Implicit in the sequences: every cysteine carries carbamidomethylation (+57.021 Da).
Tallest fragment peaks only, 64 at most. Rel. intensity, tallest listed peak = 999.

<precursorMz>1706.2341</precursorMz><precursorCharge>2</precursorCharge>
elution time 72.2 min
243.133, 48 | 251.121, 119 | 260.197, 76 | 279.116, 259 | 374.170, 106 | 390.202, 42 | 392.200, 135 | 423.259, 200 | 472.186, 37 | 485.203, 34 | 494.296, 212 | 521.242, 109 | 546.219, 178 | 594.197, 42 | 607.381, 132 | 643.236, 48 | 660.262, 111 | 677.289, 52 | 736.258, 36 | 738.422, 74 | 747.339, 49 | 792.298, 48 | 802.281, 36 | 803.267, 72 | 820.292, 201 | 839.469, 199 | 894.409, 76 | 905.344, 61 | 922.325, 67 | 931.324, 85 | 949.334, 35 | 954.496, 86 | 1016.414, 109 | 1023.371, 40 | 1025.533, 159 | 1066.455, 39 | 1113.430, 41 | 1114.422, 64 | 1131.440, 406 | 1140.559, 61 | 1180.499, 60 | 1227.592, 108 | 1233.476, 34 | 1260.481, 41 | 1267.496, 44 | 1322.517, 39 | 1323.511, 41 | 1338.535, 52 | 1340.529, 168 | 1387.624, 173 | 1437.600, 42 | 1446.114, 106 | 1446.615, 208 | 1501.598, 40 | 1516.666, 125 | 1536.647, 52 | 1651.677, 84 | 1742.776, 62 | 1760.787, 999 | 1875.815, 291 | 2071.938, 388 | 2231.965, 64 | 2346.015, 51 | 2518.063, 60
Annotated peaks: y15 = 1760.787; y18 = 2071.938; y16 = 1875.815; b2 = 279.116; y4 = 494.296; y25++ M+1 = 1446.615; y3 = 423.259; y7 = 839.469; internal PEFGD = 546.219; y12 = 1387.624; b11 = 1340.529; y9 = 1025.533; b3 = 392.200; y5 = 607.381; y13 = 1516.666; a2 = 251.121; internal PEFGDN = 660.262; b4 = 521.242; y11 = 1227.592; internal PEF = 374.170; y25++ = 1446.114; y8 = 954.496; b14 = 1651.677; y2 = 260.197; b7 = 894.409; y6 = 738.422; y19 = 2231.965; y15-H2O = 1742.776; y10 = 1140.559; y22 = 2518.063; b10 = 1180.499; b13 = 1536.647; y20 = 2346.015; b6 = 747.339; internal IE = 243.133; internal FIE = 390.202; b11-NH3 = 1323.511; b11-H2O = 1322.517; b9 = 1066.455; internal CPVD = 472.186; internal PFECSD = 736.258
Match: MFIEPEFGDNCPVDPFECSDADTMLAYLK
Confidence: near certain
Not ruled out: none
PTMs: only the fixed ones
Formula: C150H219N33O50S4
Calculated mass: 3410.4491 Da
Bond coverage: 22 of 28
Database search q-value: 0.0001
Protein match: Peroxiredoxin sll1621 (sll1621, P73728)
Location: 145-173

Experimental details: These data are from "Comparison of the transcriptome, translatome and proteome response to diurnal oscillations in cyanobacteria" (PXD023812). Derived from Synechocystis sp. PCC 6803 substr. GT-I. Conditions of this sample: strain: PCC 6803 substrain GT-I; material: cells; medium: BG-11; setting: turbidostat photobioreactor, artificial day-night light regime, 7% CO2. Digestion: trypsin. Tandem mass spectra were obtained on Q Exactive HF by means of HCD fragmentation.